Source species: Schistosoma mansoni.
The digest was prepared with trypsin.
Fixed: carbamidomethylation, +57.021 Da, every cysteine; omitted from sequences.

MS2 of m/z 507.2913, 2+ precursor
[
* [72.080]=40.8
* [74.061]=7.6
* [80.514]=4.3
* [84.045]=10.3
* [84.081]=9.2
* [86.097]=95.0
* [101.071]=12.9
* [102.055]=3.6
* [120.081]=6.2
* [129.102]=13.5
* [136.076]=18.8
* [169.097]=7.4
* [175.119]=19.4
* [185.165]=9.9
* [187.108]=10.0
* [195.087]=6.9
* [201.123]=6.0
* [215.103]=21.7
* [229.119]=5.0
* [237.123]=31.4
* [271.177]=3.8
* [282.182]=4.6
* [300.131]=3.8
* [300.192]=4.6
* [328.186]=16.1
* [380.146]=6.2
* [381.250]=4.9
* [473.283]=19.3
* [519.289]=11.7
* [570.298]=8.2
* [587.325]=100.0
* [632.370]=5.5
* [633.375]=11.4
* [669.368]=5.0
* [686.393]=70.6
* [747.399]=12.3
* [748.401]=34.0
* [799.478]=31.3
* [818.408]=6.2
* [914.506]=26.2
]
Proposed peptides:
1) VDLVNGQIR (near certain)
Modifications: none
Monoisotopic mass: 1012.5665 Da
Precursor mass error: +1.5 ppm
Share of listed intensity explained: 70%
Bond coverage: 6 of 8
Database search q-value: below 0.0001
Neutral mass: 1012.568 Da
Fragment assignments:
[
* [72.080]=40.8 = immonium V
* [74.061]=7.6 = none
* [80.514]=4.3 = none
* [84.045]=10.3 = immonium Q-NH3
* [84.081]=9.2 = none
* [86.097]=95.0 = immonium L/I
* [101.071]=12.9 = immonium Q
* [102.055]=3.6 = none
* [120.081]=6.2 = none
* [129.102]=13.5 = none
* [136.076]=18.8 = none
* [169.097]=7.4 = none
* [175.119]=19.4 = y1
* [185.165]=9.9 = none
* [187.108]=10.0 = a2
* [195.087]=6.9 = none
* [201.123]=6.0 = internal-DL-CO
* [215.103]=21.7 = b2
* [229.119]=5.0 = internal-DL
* [237.123]=31.4 = none
* [271.177]=3.8 = y2-NH3
* [282.182]=4.6 = none
* [300.131]=3.8 = internal-NGQ
* [300.192]=4.6 = a3
* [328.186]=16.1 = b3
* [380.146]=6.2 = none
* [381.250]=4.9 = none
* [473.283]=19.3 = y4
* [519.289]=11.7 = none
* [570.298]=8.2 = y5-NH3
* [587.325]=100.0 = y5
* [632.370]=5.5 = none
* [633.375]=11.4 = none
* [669.368]=5.0 = y6-NH3
* [686.393]=70.6 = y6
* [747.399]=12.3 = none
* [748.401]=34.0 = none
* [799.478]=31.3 = y7
* [818.408]=6.2 = none
* [914.506]=26.2 = y8
]
Another precursor seems to contribute: TYDLSGSIR [z=2] - 380.146 b3, 519.289 y5, 632.370 y6, 747.399 y7